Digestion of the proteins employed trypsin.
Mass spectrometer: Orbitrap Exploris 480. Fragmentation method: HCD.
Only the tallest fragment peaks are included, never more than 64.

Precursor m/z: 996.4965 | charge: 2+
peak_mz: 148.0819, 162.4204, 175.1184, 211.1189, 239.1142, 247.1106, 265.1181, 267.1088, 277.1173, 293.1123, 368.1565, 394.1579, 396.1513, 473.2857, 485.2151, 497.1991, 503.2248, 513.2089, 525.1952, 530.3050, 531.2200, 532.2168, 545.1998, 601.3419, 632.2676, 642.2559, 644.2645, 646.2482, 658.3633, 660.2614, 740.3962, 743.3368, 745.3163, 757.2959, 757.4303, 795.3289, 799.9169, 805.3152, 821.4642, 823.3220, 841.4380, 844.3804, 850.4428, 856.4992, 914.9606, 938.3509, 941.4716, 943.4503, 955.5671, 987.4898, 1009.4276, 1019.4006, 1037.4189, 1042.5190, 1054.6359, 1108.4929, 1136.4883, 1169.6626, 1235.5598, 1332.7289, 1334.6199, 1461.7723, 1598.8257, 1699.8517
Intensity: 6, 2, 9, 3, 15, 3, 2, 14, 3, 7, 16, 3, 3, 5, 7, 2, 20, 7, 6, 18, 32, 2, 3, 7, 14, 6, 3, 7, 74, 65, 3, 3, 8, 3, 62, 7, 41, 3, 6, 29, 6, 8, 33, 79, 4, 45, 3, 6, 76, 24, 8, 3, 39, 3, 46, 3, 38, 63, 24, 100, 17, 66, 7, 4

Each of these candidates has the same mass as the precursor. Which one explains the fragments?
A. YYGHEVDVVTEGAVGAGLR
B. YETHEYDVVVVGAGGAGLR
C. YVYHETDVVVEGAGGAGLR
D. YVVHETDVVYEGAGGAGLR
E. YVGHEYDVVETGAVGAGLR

Choose B, YETHEYDVVVVGAGGAGLR. How many b and y ions does each candidate match? 3 for A, 26 for B, 7 for C, 10 for D and 3 for E.

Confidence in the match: secure
Peaks accounted for: 1332.7289 -> y14, 856.4992 -> y10, 955.5671 -> y11, 658.3633 -> y8, 1461.7723 -> y15, 660.2614 -> b5, 1169.6626 -> y13, 757.4303 -> y9, 1054.6359 -> y12, 938.3509 -> b7, 799.9169 -> y16(2+), 1037.4189 -> b8, 1136.4883 -> b9, 850.4428 -> y17(2+), 531.2200 -> b4, 823.3220 -> b6, 1235.5598 -> b10, 987.4898 -> precursor-H2O(2+), 503.2248 -> a4, 530.3050 -> y6, 1334.6199 -> b11, 368.1565 -> internal-ETH, 239.1142 -> internal-TH, 267.1088 -> internal-HE, 632.2676 -> a5, 175.1184 -> y1, 1009.4276 -> a8, 795.3289 -> a6, 601.3419 -> y7, 1598.8257 -> y16, 293.1123 -> b2, 513.2089 -> b4-H2O, 841.4380 -> y17-H2O(2+), 642.2559 -> b5-H2O, 473.2857 -> y5, 914.9606 -> y18(2+), 545.1998 -> internal-HEYD, 211.1189 -> internal-TH-CO, 1108.4929 -> a9, 805.3152 -> b6-H2O, 394.1579 -> b3, 740.3962 -> y9-NH3, 1019.4006 -> b8-H2O, 497.1991 -> internal-ETHE, 265.1181 -> a2